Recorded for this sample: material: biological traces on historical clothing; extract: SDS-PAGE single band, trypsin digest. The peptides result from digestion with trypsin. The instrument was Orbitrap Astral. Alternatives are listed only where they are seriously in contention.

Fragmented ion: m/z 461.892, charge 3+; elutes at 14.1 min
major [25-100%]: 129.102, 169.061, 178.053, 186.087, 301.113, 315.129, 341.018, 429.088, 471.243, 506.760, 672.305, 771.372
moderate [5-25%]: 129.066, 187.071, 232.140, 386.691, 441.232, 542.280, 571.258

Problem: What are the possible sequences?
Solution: GQDAAGIVTSHDGR - very high

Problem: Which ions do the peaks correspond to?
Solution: 771.372 y7, 672.305 y6, 169.061 b2-NH3, 471.243 y9²⁺, 506.760 y10²⁺, 186.087 b2, 301.113 b3, 315.129 int. QDA, 129.066 int. AG, 187.071 int. DA, 542.280 y11²⁺, 232.140 y2, 571.258 y5

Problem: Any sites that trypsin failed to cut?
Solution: Count: 0.

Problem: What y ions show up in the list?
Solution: y2, y5, y6, y7, y9, y10 and y11.

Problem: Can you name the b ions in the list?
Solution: b2 and b3.

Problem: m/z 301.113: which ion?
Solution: The identity of the m/z 301.113 peak is b3: the first 3 residues (GQD), charge 1+.